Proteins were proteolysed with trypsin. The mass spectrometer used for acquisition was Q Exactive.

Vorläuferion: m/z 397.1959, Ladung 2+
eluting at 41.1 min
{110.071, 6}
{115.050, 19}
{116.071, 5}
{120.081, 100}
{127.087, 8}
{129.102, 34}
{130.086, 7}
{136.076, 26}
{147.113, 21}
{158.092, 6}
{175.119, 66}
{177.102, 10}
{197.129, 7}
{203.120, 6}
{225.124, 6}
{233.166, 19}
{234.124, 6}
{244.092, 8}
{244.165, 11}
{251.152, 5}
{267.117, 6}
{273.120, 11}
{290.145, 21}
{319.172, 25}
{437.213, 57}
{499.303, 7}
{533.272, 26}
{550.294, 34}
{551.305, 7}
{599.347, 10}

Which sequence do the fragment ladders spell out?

Charge 2+ and m/z 397.1959 put the neutral mass of the precursor at 792.377 Da.

Reading the y ions from the C-terminus, with water plus a proton (19.018) as the start:
y1 175.119: +156.101 = R
y2 290.145: +115.026 = D
y3 437.213: +147.068 = F
y4 550.294: +113.081 = L/I
Gap between the last y ion and the whole peptide (MH+): 243.09 = possibly D + Q, or E + N, or G + W

Beginning at a proton (1.007), read the b ions from the N-terminus:
b(n) 115.050: +114.043 = maybe N, or G + G
b(n) 244.092: +129.042 = E

Result: <gap 114.043>ELFDR, incomplete where a mass is shown. Leu and Ile weigh the same, so both are written L.

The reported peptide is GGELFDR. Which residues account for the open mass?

114.043 = GG (calculated 114.043)
The peptide's calculated mass is 792.377 Da.

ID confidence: very high
Peaks accounted for: 120.081 -> Imm-F, 175.119 -> y1, 437.213 -> y3, 550.294 -> y4, 533.272 -> y4-NH3, 290.145 -> y2, 115.050 -> b2, 273.120 -> y2-NH3, 244.092 -> b3, 158.092 -> y1-NH3